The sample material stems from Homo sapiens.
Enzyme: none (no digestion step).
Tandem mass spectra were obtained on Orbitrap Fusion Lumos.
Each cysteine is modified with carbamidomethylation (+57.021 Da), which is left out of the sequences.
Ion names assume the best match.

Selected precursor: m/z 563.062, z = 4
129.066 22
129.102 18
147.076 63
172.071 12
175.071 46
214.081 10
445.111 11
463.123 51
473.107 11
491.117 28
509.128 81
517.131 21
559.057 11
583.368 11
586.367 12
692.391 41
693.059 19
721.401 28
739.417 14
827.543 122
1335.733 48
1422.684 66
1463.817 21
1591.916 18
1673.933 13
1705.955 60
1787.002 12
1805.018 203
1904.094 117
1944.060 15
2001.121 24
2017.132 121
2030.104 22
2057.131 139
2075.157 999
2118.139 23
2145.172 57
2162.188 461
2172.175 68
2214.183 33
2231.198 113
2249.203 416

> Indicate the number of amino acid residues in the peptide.
20 residues.

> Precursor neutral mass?
Taking the proton mass 1.00728 off the m/z and then multiplying by 4 gives 2248.219 Da.

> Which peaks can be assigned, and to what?
147.076 (a(2)), 172.071 (int GN), 175.071 (b(2)), 214.081 (b(3)-H2O), 586.367 (y(5)), 692.391 (y(18) 3+), 721.401 (y(19) 3+), 827.543 (y(7)), 1335.733 (y(11)), 1422.684 (b(13)), 1463.817 (y(12)), 1591.916 (y(13)), 1705.955 (y(14)), 1787.002 (y(15)-H2O), 1805.018 (y(15)), 1904.094 (y(16)), 2001.121 (y(17)-NH3), 2057.131 (y(18)-H2O), 2075.157 (y(18)), 2118.139 (b(19)), 2145.172 (y(19)-NH3), 2162.188 (y(19))

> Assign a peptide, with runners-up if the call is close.
SSGNVVNKKTYEDLKRQGLL
Match probability: 0.99

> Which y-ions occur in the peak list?
y5, y7, y11, y12, y13, y14, y15, y16, y18 and y19.

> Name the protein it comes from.
Splicing factor 3A subunit 3 (SF3A3, Q12874), residues 482 to 501.

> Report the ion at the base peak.
That peak, m/z 2075.157, is y(18): the last 18 residues (GNVVNKKTYEDLKRQGLL), charge 1+.